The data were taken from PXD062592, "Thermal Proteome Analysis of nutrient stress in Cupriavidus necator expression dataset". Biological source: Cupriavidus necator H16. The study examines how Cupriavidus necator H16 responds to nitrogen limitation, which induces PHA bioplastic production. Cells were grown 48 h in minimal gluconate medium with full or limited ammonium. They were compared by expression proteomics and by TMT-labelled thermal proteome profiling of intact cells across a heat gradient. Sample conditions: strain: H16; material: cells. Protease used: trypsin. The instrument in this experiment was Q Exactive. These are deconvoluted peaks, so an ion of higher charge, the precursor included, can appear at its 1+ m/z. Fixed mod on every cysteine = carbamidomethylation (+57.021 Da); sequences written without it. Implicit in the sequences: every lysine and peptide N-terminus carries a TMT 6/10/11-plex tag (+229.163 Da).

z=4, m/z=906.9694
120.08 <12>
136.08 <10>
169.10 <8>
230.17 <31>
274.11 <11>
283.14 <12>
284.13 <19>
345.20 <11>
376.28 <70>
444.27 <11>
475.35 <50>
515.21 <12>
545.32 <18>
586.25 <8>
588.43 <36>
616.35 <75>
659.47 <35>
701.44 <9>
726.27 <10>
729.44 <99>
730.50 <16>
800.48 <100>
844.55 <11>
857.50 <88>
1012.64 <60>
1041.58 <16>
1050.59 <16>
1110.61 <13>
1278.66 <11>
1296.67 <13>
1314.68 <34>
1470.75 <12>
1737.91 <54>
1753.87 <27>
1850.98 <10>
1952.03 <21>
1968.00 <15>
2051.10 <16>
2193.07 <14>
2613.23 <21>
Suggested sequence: DVTAIAGPSSEGMLVTLPADFSADPANAALVK and a calcium ion in place of two protons (+37.947 Da), position not fixed by the fragments, 90%
From protein: ABC-type transporter, periplasmic component: HAAT family (livK1, Q0K8G3)
Residues: 257-288
Protein's organism: Cupriavidus necator
Ion assignments: [(376.28, "y_1+"), (475.35, "y_2+"), (588.43, "y_3+"), (659.47, "y_4+"), (730.50, "y_5+"), (844.55, "y_6+"), (1012.64, "y_8+"), (1470.75, "y_12+"), (1753.87, "y_15+"), (1968.00, "y_17+"), (345.20, "b_1+"), (444.27, "b_2+"), (545.32, "b_3+"), (616.35, "b_4+"), (729.44, "b_5+"), (800.48, "b_6+"), (857.50, "b_7+"), (1041.58, "b_9+"), (1314.68, "b_12+"), (2613.23, "b_24+"), (1110.61, "b_10-H2O+"), (1296.67, "b_12-H2O+"), (701.44, "a_5+"), (169.10, "internal-PA"), (274.11, "internal-SEG"), (283.14, "internal-PAN"), (284.13, "internal-PAD"), (120.08, "imm F"), (230.17, "intact tag")]